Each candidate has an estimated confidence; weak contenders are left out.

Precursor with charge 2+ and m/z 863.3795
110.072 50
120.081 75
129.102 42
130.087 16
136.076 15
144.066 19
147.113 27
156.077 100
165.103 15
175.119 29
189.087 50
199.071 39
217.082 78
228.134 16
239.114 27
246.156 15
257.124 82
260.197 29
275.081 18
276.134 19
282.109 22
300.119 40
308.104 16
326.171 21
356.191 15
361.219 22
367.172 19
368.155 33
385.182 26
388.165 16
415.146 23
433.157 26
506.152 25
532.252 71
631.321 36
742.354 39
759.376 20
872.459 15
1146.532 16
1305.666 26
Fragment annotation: 156.077 y1 +H, 257.124 y2 +T, 385.182 y3 +Q, 532.252 y4 +F, 631.321 y5 +V, 759.376 y6 +Q, 872.459 y7 +I, 1146.532 y9 +C(+57.02)N, 217.082 b2 +DT, 433.157 b4 +TD, 239.114 y2-18, 367.172 y3-18, 368.155 y3-17, 742.354 y6-17, 199.071 b2-18, 300.119 b3-18, 415.146 b4-18, 189.087 a2, 228.134 internal NI, 275.081 internal C(+57.02)N, 276.134 internal FQ, 308.104 internal FC(+57.02), 356.191 internal NIQ, 388.165 internal C(+57.02)NI, 110.072 immonium H, 120.081 immonium F
Candidates:
1. DTTDFC(+57.02)NIQVFQTH - firm
Mods: carbamidomethylation on C6
Backbone bonds with an ion: 10 of 13
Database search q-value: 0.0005
Neutral mass: 1724.744 Da
Peptide ends: one end was not made by the enzyme

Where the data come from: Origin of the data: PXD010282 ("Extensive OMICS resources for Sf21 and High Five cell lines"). The study covers Spodoptera frugiperda and Trichoplusia ni. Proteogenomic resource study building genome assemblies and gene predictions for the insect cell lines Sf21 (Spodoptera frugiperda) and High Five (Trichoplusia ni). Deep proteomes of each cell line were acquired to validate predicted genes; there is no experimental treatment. Sample details: strain: Sf21; material: cells; extract: tryptic peptides, high pH reversed-phase prefractionated; method: MaxQuant Andromeda peak list, HCD FTMS. The protease used was trypsin. The peak lists were processed by MaxQuant, which moves fragments of known charge to their 1+ m/z.